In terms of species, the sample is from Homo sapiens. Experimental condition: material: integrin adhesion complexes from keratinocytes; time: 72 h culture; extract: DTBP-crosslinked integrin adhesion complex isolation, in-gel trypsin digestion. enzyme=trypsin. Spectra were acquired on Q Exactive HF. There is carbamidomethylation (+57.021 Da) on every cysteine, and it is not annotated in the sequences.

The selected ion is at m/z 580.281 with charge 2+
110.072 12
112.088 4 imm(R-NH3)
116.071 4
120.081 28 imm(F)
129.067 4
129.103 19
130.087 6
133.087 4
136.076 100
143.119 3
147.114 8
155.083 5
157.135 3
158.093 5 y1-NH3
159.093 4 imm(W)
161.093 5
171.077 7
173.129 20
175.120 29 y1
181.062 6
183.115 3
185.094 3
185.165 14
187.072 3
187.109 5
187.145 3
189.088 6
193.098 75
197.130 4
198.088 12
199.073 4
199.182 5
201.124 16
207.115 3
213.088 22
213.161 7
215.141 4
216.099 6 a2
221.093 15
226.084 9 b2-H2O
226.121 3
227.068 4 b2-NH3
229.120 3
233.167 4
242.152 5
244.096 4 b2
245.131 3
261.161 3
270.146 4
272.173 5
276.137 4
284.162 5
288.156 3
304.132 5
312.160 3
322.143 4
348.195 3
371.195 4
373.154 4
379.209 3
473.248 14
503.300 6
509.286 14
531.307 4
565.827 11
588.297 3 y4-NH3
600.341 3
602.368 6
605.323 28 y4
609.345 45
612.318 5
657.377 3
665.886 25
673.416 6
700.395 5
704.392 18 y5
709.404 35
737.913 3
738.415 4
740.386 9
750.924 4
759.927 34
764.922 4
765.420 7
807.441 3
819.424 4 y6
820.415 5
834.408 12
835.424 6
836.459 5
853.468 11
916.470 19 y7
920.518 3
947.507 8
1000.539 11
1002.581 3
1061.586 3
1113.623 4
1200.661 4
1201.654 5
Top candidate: QDPDVPFWR - confident, 99%
PTMs: none; Molecular formula: C54H74N14O15; Theoretical neutral mass: 1158.5458 Da; Intensity explained: 17%; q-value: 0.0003; Taxon: Homo sapiens